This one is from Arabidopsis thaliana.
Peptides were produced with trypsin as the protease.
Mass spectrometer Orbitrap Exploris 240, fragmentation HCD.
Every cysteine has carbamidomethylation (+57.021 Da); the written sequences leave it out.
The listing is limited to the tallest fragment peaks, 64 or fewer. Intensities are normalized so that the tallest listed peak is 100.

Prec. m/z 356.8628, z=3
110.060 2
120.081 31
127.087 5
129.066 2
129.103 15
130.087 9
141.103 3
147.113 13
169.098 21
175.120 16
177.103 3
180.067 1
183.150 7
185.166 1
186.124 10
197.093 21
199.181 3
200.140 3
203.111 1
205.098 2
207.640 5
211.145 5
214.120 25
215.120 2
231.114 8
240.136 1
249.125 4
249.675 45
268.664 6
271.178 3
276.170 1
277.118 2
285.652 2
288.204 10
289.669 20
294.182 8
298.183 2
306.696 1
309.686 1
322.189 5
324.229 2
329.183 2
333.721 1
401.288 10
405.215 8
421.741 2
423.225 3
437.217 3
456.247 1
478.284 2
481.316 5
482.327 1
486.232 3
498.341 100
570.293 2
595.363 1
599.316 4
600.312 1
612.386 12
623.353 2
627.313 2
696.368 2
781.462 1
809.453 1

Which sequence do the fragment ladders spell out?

Given a precursor m/z of 356.8628 and a charge of 3+, the neutral mass equals 1067.567 Da.

We read the y series from the C-terminus, starting from water plus a proton (19.018):
y1 147.113: +128.095 = K
y2 294.182: +147.069 = F
y3 423.225: +129.043 = E
y4 570.293: +147.068 = F
y5 627.313: +57.020 = G
From the final y ion to the full peptide (MH+): 441.26 = unidentified residues

From a start of one proton (1.007), the b ions read from the N-terminal end:
b2 200.140: +199.133 = a gap that fits A + K (order open)
b3 329.183: +129.043 = E

Between the cleavages of b 329.183 and y 627.313, by the precursor mass: 113.09 = L/I

Result: [199.133]ELGFEFK, incomplete where a mass is shown. Read L as L or I.

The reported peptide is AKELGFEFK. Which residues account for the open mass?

199.133: AK, 199.132 by calculation
The peptide's calculated mass is 1067.565 Da.

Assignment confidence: almost certain
Annotation: 147.113 is y1, 294.182 is y2, 423.225 is y3, 570.293 is y4, 285.652 is y4++, 627.313 is y5, 200.140 is b2, 329.183 is b3, 129.103 is y1-H2O, 130.087 is y1-NH3, 276.170 is y2-H2O, 405.215 is y3-H2O, 203.111 is y3-H2O++, 120.081 is Imm-F